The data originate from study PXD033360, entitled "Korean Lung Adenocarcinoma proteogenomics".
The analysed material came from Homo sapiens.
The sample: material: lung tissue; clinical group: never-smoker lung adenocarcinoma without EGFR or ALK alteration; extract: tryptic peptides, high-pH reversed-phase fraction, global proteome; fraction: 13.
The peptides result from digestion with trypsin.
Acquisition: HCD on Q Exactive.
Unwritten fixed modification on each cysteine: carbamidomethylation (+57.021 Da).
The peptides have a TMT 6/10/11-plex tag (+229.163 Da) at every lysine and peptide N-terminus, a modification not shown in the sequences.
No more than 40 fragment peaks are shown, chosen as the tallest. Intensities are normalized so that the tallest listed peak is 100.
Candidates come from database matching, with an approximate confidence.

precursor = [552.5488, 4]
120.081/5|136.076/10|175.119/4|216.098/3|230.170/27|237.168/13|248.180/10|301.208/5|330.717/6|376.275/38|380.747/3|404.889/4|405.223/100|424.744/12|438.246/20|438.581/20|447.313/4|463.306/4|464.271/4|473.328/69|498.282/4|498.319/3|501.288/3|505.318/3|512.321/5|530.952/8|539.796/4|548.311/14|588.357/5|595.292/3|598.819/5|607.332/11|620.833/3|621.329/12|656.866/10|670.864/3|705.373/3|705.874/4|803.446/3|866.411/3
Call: AYLRDFM[Oxidation]YVSQDPK
Confidence in the match: highly likely
Elemental formula: C95[13C]8H157N21[15N]2O28S
Calculated mass: 2206.1498 Da
Intensity explained: 41%
Backbone bonds with an ion: 8 of 13
From protein: Trifunctional enzyme subunit beta, mitochondrial (HADHB, P55084)
Location: 335-348
Taxon: Homo sapiens
Precursor neutral mass: 2206.166 Da
Annotation:
473.328: y2
376.275: y1
230.170: whole tag
237.168: y2^2+
424.744: b5^2+
136.076: Imm-Y
120.081: Imm-F
301.208: b1
588.357: y3
464.271: b2
498.282: b6^2+
803.446: y5